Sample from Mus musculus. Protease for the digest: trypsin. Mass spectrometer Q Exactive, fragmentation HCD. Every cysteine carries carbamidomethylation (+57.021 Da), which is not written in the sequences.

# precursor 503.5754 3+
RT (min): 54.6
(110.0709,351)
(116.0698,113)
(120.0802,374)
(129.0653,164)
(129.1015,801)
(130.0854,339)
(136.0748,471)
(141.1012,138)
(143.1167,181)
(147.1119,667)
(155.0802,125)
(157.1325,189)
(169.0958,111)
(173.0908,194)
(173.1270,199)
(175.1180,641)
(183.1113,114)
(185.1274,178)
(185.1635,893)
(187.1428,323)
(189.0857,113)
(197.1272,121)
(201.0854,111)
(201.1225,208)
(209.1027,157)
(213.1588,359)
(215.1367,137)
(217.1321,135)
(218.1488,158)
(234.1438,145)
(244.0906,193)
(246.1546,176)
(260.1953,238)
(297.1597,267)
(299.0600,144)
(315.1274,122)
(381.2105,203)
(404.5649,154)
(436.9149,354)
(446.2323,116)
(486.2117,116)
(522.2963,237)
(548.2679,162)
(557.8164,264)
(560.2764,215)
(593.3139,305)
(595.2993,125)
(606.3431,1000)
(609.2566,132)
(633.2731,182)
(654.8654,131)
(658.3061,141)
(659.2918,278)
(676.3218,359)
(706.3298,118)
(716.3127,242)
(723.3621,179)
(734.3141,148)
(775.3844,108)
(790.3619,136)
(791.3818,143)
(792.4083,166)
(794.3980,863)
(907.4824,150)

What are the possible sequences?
{"AHYGGFTVQNEASK": 0.99}

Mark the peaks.
immonium H	110.07
immonium F	120.08
y1-H2O	129.10
y1-NH3	130.09
immonium Y	136.07
y1	147.11
b2	209.10
y2	234.14
int(NEA)	315.13
b5	486.21
y5	548.27
y11-H2O^2+	560.28
b6	633.27
y6-H2O	658.31
y6-NH3	659.29
y6	676.32
a7	706.33
b7-H2O	716.31
b7	734.31
y7	775.38

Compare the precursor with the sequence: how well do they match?
Referenced to the computed m/z of 503.5758, the error is -0.8 ppm.

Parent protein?
Fibrinogen beta chain (Fgb, Q8K0E8), residues 344 to 357.

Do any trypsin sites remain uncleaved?
It has none.